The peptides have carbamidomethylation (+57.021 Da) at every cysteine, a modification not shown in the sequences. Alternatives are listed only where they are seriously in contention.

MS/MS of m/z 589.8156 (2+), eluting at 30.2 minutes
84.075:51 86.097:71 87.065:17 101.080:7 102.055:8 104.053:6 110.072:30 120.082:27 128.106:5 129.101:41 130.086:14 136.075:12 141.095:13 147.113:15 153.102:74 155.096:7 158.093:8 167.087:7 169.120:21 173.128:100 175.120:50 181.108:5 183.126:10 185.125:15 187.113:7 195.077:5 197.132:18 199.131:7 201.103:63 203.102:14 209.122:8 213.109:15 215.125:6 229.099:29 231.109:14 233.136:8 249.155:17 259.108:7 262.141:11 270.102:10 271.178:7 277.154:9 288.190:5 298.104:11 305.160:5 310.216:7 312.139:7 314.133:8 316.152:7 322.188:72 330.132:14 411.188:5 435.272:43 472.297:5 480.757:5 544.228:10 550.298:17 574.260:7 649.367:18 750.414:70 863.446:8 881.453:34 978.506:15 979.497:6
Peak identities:
175.120	y1 +R
435.272	y3 +FI
550.298	y4 +D
649.367	y5 +V
750.414	y6 +T
881.453	y7 +M
978.506	y8 +P
158.093	y1-NH3
271.178	y2-NH3
863.446	y7-H2O
480.757	y8-H2O 2+
173.128	a2
316.152	int(TVD)
86.097	immonium L/I
104.053	immonium M
120.082	immonium F
Matches:
  SIPMTVDFIR (almost certain)
PTMs: none
Molecular formula: C53H87N13O15S
Monoisotopic mass: 1177.6165 Da
Precursor mass error: +0.1 ppm
Explained intensity: 39%
Protein's organism: Mus musculus

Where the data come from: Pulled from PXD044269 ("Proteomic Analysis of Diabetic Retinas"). The sample was sourced from Mus musculus. Conditions of this sample: strain: C57BL/6J; material: retina; extract: global proteome (no glycan enrichment). The protein sample was treated with trypsin for digestion. Which instrument? LTQ Orbitrap Velos.